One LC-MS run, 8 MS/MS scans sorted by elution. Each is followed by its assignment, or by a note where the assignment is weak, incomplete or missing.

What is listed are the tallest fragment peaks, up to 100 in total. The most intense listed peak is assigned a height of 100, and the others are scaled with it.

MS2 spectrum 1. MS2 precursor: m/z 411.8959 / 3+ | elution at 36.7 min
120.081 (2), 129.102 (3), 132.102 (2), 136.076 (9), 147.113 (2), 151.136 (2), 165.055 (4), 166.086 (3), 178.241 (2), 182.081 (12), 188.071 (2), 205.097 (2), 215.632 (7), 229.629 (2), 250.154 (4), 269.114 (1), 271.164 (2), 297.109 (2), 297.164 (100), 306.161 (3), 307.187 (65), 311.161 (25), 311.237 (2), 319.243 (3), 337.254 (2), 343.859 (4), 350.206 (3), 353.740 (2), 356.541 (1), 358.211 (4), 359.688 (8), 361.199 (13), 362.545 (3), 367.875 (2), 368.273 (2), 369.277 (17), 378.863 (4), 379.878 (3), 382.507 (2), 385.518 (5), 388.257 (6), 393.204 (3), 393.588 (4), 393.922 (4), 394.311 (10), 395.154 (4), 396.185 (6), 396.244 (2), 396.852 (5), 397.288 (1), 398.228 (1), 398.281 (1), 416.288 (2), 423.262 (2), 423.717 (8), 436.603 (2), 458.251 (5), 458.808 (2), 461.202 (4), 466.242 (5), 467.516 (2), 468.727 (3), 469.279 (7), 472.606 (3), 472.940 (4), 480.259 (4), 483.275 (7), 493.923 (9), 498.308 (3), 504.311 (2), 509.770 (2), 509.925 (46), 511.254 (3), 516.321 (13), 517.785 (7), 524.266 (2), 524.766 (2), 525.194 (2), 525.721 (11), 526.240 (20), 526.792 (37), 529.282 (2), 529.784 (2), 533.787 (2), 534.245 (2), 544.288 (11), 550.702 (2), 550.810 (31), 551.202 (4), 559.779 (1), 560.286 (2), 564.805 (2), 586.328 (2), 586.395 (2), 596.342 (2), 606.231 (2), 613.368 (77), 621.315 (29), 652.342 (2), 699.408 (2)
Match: GRFPYPQIQK (99%)
Calculated monoisotopic mass: 1232.6666 Da
Measured neutral mass: 1232.666 Da
Order not shown by the fragments: G1-F3
Peak annotations: 120.081: imm F, 129.102: y1-H2O+, 136.076: imm Y, 147.113: y1+, 229.629: b4++, 307.187: y5++, 311.161: b5++, 359.688: b6++, 361.199: b3+, 388.257: y3+, 423.717: b7++, 458.251: b4+, 480.259: b8++, 498.308: y4-H2O+, 544.288: b9++, 596.342: y5-NH3+, 613.368: y5+, 621.315: b5+

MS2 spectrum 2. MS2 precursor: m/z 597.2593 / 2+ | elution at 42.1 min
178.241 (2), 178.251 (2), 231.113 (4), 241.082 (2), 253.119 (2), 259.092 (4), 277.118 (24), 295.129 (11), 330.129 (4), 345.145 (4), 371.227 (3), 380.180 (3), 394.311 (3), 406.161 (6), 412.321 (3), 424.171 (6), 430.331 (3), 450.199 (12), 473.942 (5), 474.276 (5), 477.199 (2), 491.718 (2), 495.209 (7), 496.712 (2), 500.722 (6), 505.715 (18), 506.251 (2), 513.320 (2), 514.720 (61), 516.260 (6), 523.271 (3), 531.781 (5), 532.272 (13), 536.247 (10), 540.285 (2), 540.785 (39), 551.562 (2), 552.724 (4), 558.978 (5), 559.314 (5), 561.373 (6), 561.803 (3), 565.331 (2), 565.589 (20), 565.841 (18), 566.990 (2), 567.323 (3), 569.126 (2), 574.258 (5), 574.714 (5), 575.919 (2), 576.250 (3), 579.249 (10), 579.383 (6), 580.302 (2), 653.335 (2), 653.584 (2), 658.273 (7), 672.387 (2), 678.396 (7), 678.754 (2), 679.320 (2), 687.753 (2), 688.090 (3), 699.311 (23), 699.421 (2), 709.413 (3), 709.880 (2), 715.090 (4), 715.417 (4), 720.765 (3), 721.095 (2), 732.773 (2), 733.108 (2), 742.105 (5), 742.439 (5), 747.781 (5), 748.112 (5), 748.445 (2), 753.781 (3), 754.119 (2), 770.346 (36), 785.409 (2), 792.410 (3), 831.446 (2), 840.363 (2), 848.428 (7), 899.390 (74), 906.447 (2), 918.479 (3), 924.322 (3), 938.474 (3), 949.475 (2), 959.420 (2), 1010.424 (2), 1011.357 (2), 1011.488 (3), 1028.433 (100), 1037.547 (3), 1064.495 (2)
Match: RYSEYAEEF (99%)
Calculated monoisotopic mass: 1192.5037 Da
Measured neutral mass: 1192.504 Da
Order not shown by the fragments: R1-E4
Peak annotations: 241.082: internal EE-H2O, 259.092: internal EE, 277.118: y2-H2O+, 295.129: y2+, 330.129: internal AEE, 406.161: y3-H2O+, 424.171: y3+, 450.199: b7++, 477.199: y4-H2O+, 495.209: y4+, 505.715: b8-H2O++, 514.720: b8++, 536.247: b4+, 658.273: y5+, 699.311: b5+, 770.346: b6+, 899.390: b7+, 1010.424: b8-H2O+, 1028.433: b8+
Probable co-eluting peptide: RVMEYINRL (2+), giving 516.260: b4+, 678.396: y5+, 679.320: b5+, 792.410: b6+, 906.447: b7+, 938.474: y7+, 1037.547: y8+

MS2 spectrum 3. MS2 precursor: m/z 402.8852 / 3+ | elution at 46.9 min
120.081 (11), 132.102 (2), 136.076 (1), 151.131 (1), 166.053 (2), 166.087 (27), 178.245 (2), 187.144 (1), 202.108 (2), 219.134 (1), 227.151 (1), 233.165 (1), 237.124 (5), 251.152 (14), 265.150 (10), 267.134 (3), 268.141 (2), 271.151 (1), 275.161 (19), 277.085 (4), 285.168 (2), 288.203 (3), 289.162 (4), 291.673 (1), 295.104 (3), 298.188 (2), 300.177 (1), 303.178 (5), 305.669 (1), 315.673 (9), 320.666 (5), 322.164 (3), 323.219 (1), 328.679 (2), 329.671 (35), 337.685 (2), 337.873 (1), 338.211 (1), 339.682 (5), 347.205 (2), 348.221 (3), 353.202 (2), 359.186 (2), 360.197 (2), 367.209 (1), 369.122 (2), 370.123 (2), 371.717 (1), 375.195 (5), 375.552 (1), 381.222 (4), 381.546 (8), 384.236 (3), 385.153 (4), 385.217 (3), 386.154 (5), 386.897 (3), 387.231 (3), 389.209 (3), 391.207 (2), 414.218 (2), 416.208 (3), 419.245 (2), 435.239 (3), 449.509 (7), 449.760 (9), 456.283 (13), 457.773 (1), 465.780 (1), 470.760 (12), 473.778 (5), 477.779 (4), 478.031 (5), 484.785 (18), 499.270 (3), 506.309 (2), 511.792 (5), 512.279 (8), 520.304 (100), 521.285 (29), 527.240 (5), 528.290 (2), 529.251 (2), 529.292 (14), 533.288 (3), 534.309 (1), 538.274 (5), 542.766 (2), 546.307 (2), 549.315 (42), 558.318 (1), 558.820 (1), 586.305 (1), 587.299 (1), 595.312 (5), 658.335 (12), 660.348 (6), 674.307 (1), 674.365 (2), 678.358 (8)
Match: GRMALEFNRL (98%)
Calculated monoisotopic mass: 1205.6339 Da
Measured neutral mass: 1205.634 Da
Order not shown by the fragments: G1-A4, F7-N8
Peak annotations: 120.081: imm F, 132.102: y1+, 265.150: b5++, 275.161: y4++, 288.203: y2+, 320.666: b6-H2O++, 329.671: b6++, 339.682: y5++, 359.186: internal RMA, 384.236: y3-H2O+, 385.217: y3-NH3+, 416.208: b4+, 529.292: b5+, 538.274: b9++, 549.315: y4+, 658.335: b6+, 660.348: y5-H2O+, 678.358: y5+

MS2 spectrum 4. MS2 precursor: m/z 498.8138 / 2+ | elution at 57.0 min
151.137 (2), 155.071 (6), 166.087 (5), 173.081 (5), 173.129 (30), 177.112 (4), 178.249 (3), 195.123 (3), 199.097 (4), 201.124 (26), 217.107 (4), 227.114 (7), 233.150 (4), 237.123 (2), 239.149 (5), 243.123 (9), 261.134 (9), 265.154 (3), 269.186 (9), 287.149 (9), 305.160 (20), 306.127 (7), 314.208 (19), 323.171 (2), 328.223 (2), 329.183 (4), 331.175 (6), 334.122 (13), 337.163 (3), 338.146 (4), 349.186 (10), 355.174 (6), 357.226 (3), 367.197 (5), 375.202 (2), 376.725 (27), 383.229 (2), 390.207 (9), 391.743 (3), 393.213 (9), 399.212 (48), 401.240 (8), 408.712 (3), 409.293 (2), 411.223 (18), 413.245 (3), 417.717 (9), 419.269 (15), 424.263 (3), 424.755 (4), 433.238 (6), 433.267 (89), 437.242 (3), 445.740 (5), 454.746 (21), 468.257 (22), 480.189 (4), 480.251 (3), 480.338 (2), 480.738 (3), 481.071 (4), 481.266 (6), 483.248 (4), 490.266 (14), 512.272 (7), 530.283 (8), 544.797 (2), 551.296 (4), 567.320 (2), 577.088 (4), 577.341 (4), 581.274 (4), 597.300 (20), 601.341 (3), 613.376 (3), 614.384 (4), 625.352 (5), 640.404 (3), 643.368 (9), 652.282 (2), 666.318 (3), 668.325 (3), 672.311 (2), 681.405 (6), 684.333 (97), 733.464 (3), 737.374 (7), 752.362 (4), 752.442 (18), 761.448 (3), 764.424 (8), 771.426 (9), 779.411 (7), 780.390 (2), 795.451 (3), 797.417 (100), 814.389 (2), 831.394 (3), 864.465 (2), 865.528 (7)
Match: SRIPVQALL (95%)
Calculated monoisotopic mass: 995.6128 Da
Measured neutral mass: 995.613 Da
Order not shown by the fragments: S1-I3, P4-Q6
Peak annotations: 227.114: b2-NH3+, 357.226: b3+, 376.725: b7++, 424.263: b8-H2O++, 424.755: b8-NH3++, 433.267: b8++, 640.404: y6+, 681.405: b6+, 752.442: b7+, 865.528: b8+
Probable co-eluting peptide: SLLSELQHA (2+), giving 201.124: b2+, 314.208: b3+, 355.174: y3+, 401.240: b4+, 468.257: y4+, 530.283: b5+, 597.300: y5+, 643.368: b6+, 684.333: y6+, 771.426: b7+, 797.417: y7+

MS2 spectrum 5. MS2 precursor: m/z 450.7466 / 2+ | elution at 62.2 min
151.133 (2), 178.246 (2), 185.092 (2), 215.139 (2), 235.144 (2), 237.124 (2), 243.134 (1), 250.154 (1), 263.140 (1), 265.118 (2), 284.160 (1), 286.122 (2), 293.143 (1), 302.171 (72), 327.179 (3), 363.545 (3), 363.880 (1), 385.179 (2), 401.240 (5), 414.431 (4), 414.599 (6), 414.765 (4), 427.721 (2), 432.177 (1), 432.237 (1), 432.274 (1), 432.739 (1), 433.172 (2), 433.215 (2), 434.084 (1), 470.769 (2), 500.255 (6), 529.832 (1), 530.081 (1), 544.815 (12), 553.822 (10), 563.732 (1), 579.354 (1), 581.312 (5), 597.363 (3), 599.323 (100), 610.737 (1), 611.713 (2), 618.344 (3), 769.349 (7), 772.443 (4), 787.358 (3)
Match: ATMPVVPSV (90%)
Calculated monoisotopic mass: 899.4786 Da
Measured neutral mass: 899.479 Da
Order not shown by the fragments: A1-M3, P4-V5, P7-V9
Peak annotations: 185.092: internal PS, 284.160: y3-H2O+, 286.122: b3-H2O+, 302.171: y3+, 401.240: y4+, 500.255: b5+, 579.354: y6-H2O+, 581.312: b6-H2O+, 597.363: y6+, 599.323: b6+

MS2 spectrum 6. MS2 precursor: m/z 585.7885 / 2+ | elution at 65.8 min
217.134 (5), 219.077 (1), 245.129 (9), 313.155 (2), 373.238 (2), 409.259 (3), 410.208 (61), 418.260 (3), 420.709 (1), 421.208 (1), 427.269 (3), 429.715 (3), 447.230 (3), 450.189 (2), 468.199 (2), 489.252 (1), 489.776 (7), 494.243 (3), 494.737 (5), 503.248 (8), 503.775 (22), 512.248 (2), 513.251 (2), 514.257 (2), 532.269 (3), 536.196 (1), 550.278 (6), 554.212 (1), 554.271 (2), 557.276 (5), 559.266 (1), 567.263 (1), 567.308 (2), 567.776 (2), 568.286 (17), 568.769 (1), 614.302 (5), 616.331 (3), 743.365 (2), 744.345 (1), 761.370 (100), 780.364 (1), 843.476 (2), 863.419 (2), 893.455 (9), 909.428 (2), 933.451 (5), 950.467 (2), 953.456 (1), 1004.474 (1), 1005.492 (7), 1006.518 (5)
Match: RQNNTFPFF (99%)
Calculated monoisotopic mass: 1169.5618 Da
Measured neutral mass: 1169.562 Da
Order not shown by the fragments: R1-N4
Peak annotations: 217.134: internal FP-CO, 245.129: internal FP, 313.155: y2+, 410.208: y3+, 420.709: b7-H2O++, 421.208: b7-H2O++ iso1, 429.715: b7++, 494.243: b8-H2O++, 494.737: b8-NH3++, 503.248: b8++, 513.251: b4+, 557.276: y4+, 614.302: b5+, 743.365: b6-H2O+, 744.345: b6-NH3+, 761.370: b6+, 1005.492: b8+

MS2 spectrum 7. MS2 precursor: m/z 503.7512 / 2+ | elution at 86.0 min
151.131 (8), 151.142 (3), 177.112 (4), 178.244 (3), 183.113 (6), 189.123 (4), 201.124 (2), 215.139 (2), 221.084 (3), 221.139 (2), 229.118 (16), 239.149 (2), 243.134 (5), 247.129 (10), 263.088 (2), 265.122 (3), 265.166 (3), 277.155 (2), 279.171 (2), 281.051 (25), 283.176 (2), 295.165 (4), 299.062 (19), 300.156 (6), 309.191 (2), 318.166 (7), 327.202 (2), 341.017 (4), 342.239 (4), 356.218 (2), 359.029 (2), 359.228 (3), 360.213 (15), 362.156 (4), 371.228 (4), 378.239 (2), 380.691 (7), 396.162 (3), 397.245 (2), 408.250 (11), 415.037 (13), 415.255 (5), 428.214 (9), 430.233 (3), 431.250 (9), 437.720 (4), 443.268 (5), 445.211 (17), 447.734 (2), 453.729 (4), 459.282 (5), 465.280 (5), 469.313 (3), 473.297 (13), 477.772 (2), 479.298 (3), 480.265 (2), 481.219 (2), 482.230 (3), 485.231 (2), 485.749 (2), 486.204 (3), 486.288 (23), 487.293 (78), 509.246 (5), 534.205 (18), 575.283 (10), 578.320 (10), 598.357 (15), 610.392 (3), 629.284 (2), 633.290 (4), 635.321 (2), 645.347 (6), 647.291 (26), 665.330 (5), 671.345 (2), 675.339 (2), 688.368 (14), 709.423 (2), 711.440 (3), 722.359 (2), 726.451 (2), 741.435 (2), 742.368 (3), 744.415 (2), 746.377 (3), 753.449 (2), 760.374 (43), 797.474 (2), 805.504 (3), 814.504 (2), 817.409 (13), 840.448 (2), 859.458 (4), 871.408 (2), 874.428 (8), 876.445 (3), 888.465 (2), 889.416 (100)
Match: MMVGDLLEV (99%)
Calculated monoisotopic mass: 1005.4875 Da
Measured neutral mass: 1005.488 Da
Order not shown by the fragments: G4-D5
Peak annotations: 229.118: y2-H2O+, 247.129: y2+, 263.088: b2+, 356.218: internal LLE, 360.213: y3+, 362.156: b3+, 473.297: y4+, 534.205: b5+, 629.284: b6-H2O+, 645.347: y6+, 647.291: b6+, 742.368: b7-H2O+, 744.415: y7+, 760.374: b7+, 871.408: b8-H2O+, 889.416: b8+

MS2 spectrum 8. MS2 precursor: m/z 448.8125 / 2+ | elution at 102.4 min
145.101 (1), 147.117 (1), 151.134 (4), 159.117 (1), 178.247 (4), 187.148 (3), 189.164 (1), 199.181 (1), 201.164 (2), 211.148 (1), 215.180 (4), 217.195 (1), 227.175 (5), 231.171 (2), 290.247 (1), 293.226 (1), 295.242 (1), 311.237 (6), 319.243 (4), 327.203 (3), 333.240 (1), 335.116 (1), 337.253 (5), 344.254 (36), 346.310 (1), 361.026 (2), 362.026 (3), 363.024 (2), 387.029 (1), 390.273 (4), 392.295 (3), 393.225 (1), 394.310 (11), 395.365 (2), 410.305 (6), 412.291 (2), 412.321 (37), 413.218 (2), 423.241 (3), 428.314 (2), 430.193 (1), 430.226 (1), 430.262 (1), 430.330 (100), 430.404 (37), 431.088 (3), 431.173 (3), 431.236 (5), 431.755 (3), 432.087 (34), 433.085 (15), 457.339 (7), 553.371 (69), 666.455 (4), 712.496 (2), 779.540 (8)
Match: AILAAILLV (55%); else LNVLLIIV (15%); else GAVVLLLLV (10%); else GIGVLILLV (10%)
Measured neutral mass: 895.610 Da
Peak annotations, assuming the first: 231.171: y2+, 344.254: y3+, 457.339: y4+, 553.371: b6+, 666.455: b7+, 712.496: y7+, 779.540: b8+

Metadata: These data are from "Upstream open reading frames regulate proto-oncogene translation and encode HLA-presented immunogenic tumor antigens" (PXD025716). Species: Homo sapiens. Sample conditions: material: CD34-enriched hematopoietic progenitor cells from mobilized blood; clinical group: benign (no hematological malignancy); extract: HLA class I peptides (W6/32 immunoaffinity); method: nano-LC-MS/MS, Orbitrap Fusion Lumos, CID, positive. No protease was added before measurement. Fragmentation = CID.